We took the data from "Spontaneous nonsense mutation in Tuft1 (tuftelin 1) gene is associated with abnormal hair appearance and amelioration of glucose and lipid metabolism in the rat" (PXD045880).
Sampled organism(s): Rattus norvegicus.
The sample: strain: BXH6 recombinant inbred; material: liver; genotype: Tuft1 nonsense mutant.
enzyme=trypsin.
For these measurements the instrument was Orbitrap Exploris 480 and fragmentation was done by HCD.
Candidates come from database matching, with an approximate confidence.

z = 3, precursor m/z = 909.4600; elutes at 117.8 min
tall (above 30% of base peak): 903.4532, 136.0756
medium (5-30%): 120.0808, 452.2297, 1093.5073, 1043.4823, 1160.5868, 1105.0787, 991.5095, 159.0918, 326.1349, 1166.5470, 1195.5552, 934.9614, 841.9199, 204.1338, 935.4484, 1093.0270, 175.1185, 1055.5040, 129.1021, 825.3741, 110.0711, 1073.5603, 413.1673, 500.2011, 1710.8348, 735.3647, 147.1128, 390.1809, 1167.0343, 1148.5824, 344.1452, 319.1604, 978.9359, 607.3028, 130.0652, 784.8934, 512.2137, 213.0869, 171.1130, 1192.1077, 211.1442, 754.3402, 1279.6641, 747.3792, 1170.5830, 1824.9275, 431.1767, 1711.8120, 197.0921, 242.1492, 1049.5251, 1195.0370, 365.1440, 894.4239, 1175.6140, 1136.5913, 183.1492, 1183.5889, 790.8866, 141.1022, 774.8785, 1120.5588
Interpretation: [Acetyl]-ATESSPLTTHVLDTASGLPAQGLC[Methylthio]LR
Match confidence: 90%
Formula: C115H192N32O40S2 | Calculated monoisotopic mass: 2725.3415 Da | Precursor mass error: +6.1 ppm | Matched intensity: 42% | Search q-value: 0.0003 | Observed mass: 2725.358 Da | Order not shown by the fragments: A1-E3, P6-L12, D13-A15, P19-A20, G22-L25
Explained peaks: 110.0711 [immonium H] | 171.1130 [GL internal] | 175.1185 [y1] | 183.1492 [PL-CO internal] | 197.0921 [b2-H2O] | 211.1442 [PL internal] | 326.1349 [b3-H2O] | 344.1452 [b3] | 413.1673 [b4-H2O] | 431.1767 [b4] | 452.2297 [y8++] | 500.2011 [b5-H2O] | 607.3028 [y5] | 735.3647 [y6] | 774.8785 [b15-H2O++] | 903.4532 [y8] | 1073.5603 [y10] | 1105.0787 [y21++] | 1148.5824 [y22++] | 1160.5868 [y11] | 1183.5889 [y23-NH3++] | 1192.1077 [y23++] | 1279.6641 [b12] | 1710.8348 [b17]